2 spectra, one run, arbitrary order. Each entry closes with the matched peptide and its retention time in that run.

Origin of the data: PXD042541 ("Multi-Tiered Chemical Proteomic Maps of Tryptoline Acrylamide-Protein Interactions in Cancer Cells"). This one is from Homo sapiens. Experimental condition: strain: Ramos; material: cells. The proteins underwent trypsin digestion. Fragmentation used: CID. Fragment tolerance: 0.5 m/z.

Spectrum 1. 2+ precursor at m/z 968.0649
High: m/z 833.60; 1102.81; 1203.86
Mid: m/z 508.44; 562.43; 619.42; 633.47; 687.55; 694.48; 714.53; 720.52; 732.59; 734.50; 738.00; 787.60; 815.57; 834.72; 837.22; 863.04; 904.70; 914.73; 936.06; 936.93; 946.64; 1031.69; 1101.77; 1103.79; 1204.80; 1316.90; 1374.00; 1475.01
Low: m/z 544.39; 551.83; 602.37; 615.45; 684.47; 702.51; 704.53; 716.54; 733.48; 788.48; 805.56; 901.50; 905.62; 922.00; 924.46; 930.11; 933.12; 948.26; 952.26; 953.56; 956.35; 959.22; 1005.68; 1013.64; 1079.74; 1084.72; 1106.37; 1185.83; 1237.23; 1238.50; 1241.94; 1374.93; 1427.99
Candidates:
  YVVVTGITPTPLGEGK(tmtpro), 0.99
Ion assignments:
- y8, 1102.81
- y9, 1203.86
- b8, 833.60
- y6, 904.70
- b7, 732.59
- b8-H2O, 815.57
- y11, 1374.00
- y9 isotope, 1204.80
- y8 isotope, 1103.79
- y12 2+, 738.00
- y10, 1316.90
- y14 2+, 837.22
- y12, 1475.01
- y13 2+, 787.60
- b10, 1031.69
- y4, 694.48
- b7-H2O, 714.53
- y2, 508.44
- y11 2+, 687.55
- b8 isotope, 834.72
- b5, 562.43
- b14, 1427.99
- b12, 1241.94
- parent-H2O 2+, 959.22
- b7 isotope, 733.48
- y6 isotope, 905.62
- a7, 704.53
- y11 isotope, 1374.93
- b10-H2O, 1013.64
- y9-H2O, 1185.83
- b5-H2O, 544.39
- y7, 1005.68
- y8-H2O, 1084.72
RT: 89.2 min

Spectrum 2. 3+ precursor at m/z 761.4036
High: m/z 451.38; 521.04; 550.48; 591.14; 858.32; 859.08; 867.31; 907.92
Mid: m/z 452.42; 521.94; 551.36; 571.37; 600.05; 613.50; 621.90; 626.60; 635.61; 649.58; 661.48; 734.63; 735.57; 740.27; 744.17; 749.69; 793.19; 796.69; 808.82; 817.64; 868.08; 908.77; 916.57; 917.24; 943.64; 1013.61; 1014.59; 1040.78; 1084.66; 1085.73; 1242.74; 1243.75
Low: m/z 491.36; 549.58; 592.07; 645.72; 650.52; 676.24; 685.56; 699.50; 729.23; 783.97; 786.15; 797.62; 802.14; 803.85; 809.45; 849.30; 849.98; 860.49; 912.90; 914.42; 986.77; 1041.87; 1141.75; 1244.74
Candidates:
  GHVFEESQVAGTPM(ox)FVVK(tmtpro), 0.98
Ion assignments:
- y6 2+, 521.04
- y2, 550.48
- b16-H2O 2+, 858.32
- y1, 451.38
- b16 2+, 867.31
- y9 2+, 635.61
- y2 isotope, 551.36
- b12, 1242.74
- y9-H2O 2+, 626.60
- y3, 649.58
- b12 isotope, 1243.75
- b10, 1084.66
- b9, 1013.61
- b14 2+, 744.17
- y4, 796.69
- b17 2+, 916.57
- b9 isotope, 1014.59
- y6, 1040.78
- b15 2+, 817.64
- y1 isotope, 452.42
- y8 2+, 600.05
- b12 2+, 621.90
- y5, 943.64
- y3 isotope, 650.52
- y4 isotope, 797.62
- b6, 699.50
- y6 isotope, 1041.87
RT: 63.3 min